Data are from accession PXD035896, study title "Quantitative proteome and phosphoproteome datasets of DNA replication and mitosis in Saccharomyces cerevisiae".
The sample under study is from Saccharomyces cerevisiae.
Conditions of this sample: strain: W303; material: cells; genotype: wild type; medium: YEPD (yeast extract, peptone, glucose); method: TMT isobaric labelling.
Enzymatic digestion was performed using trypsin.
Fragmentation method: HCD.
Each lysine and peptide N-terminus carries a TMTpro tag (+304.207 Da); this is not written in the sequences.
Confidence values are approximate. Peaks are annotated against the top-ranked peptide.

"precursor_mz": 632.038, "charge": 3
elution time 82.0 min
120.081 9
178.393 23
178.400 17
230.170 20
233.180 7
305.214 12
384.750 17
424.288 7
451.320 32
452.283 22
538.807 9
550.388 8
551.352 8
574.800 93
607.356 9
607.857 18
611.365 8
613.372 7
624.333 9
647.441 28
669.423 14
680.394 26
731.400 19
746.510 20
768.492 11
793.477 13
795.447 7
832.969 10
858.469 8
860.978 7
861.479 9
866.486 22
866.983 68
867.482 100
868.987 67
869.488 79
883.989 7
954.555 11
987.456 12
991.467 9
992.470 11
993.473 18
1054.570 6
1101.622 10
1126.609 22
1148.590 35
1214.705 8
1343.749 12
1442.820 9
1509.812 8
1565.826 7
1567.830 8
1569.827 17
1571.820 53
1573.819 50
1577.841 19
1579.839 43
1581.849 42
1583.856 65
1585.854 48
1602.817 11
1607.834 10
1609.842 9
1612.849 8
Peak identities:
120.081: F immonium
305.214: whole tag
424.288: a1
451.320: y1
452.283: b1
550.388: y2
551.352: b2
607.857: y8++
647.441: y3
680.394: b3
746.510: y4
793.477: b4
866.486: y5-NH3
954.555: y6
1101.622: y7
1148.590: b7
1214.705: y8
1343.749: y9
1442.820: y10
Proposed peptide: FVELFADVPVK plus a sodium ion in place of a proton (+21.982 Da), site not determined
Est. probability: 90%
From protein: Large ribosomal subunit protein bL28m (MRPL24, P36525)